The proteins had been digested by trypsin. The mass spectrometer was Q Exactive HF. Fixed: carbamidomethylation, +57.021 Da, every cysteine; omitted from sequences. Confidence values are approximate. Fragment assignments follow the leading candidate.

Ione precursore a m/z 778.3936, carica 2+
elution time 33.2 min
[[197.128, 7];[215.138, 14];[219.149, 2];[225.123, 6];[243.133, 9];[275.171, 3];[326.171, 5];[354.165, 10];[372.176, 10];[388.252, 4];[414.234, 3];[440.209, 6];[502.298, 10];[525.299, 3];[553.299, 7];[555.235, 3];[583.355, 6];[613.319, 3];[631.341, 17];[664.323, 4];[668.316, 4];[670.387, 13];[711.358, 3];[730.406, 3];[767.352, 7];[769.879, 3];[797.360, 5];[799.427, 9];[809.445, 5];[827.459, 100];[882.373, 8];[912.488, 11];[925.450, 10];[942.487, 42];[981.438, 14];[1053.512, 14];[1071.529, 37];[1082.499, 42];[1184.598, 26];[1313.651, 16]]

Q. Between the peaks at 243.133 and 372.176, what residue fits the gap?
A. The gap is 129.043, which matches glutamate (E), residue mass 129.043.

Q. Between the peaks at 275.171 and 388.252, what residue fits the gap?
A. The peaks are 113.081 apart, matching leucine or isoleucine (L/I) with residue mass 113.084.

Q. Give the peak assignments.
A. y3+ at 275.171, y4+ at 388.252, y5+ at 502.298, y6+ at 631.341, y7+ at 730.406, y8+ at 827.459, y8++ at 414.234, y9+ at 942.487, y10+ at 1071.529, y12+ at 1313.651, b2+ at 243.133, b3+ at 372.176, b8+ at 925.450, y8-H2O+ at 809.445, y10-H2O+ at 1053.512, b2-H2O+ at 225.123, b3-H2O+ at 354.165, a2+ at 215.138, precursor-NH3++ at 769.879, internal PV at 197.128, internal PVE at 326.171, internal PVEN at 440.209, internal PVENI at 553.299

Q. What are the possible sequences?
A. EIELEDPVENIGAK (confidence 0.99)

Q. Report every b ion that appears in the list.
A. b2, b3 and b8.

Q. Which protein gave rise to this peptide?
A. Uncharacterized protein (PPAR00522_LOCUS17685, A0A7S0VJG3, Polytomella parva), residues 94 to 107.

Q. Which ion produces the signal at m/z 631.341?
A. m/z 631.341 is due to y6+, that is, the last 6 residues (ENIGAK), charge 1+.

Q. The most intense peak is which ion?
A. For m/z 827.459, the assignment is y8+: the last 8 residues (PVENIGAK), charge 1+.